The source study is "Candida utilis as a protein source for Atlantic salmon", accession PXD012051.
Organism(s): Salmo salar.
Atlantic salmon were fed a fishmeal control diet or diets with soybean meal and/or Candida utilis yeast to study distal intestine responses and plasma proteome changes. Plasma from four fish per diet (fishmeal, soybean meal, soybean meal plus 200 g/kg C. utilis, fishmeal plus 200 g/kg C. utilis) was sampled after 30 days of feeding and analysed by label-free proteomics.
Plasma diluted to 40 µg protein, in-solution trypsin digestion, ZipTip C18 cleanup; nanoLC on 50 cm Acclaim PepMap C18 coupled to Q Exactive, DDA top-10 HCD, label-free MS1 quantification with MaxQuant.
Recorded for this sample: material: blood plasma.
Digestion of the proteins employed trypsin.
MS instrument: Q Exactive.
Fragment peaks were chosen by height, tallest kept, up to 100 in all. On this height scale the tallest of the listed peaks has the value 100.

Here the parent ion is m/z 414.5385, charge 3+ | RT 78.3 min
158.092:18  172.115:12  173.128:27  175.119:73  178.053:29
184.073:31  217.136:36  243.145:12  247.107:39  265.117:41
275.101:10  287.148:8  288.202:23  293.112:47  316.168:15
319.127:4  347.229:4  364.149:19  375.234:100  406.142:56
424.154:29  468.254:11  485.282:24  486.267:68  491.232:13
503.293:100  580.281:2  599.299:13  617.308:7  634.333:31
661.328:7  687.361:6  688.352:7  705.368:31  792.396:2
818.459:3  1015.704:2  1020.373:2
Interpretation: EYMIAMQSLR
Confidence in the match: high, 99%
PTMs: none
Elemental formula: C53H88N14O16S2
Monoisotopic mass: 1240.5944 Da
Matched intensity: 72%
Bond coverage: 8 of 9
Neutral mass: 1240.594 Da
Order not shown by the fragments: E1-Y2
Identified fragments: 158.092: y1-NH3, 175.119: y1, 243.145: y4-H2O 2+, 265.117: a2, 275.101: b2-H2O, 288.202: y2, 293.112: b2, 316.168: int(MIA), 375.234: y3, 406.142: b3-H2O, 424.154: b3, 485.282: y4-H2O, 486.267: y4-NH3, 503.293: y4, 617.308: y5-NH3, 634.333: y5, 687.361: y6-H2O, 705.368: y6, 818.459: y7